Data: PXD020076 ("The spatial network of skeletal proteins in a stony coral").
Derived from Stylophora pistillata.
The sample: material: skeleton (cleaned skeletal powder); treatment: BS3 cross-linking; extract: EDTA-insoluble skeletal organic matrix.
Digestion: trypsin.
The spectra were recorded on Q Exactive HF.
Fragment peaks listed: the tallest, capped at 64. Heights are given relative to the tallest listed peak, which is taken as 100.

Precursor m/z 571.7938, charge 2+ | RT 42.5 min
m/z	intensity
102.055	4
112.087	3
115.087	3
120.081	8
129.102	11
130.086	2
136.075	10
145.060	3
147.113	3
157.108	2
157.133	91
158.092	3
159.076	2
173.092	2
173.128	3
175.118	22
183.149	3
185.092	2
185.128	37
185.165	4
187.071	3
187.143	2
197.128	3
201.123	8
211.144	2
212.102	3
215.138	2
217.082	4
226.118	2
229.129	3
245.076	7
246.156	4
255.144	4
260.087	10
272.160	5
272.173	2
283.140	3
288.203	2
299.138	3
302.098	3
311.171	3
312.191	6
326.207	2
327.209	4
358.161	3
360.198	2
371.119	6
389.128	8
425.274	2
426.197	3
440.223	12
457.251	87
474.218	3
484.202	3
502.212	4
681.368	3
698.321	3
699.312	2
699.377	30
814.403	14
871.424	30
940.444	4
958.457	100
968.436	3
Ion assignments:
y(1) +R	175.118
y(2) +A	246.156
y(3) +N	360.198
y(4) +P	457.251
y(6) +EL	699.377
y(7) +D	814.403
y(8) +G	871.424
y(9) +S	958.457
b(2) +AL	185.128
b(3) +S	272.160
y(1)-H2O	157.108
y(1)-NH3	158.092
y(2)-NH3	229.129
y(4)-NH3	440.223
y(6)-H2O	681.368
y(9)-H2O	940.444
b(4)-H2O	311.171
b(5)-H2O	426.197
a(2)	157.133
int SG	145.060
int LS-CO	173.128
int LP-CO	183.149
int LS	201.123
int LP	211.144
int PN	212.102
int DE-CO	217.082
int DE	245.076
int SGD	260.087
int PNA	283.140
int GDE	302.098
int DEL	358.161
int SGDE	389.128
immonium E	102.055
immonium R-NH3	112.087
Top candidate: ALSGDELPNAR, 99%
Modified residues: none
Precursor error: +0.3 ppm
Intensity explained: 83%
Bond coverage: 8 of 10
Protein match: Peroxidasin-like (PXDN, A0A2B4RST0)
Position in protein: 412-422
Organism: Stylophora pistillata
Precursor neutral mass: 1141.573 Da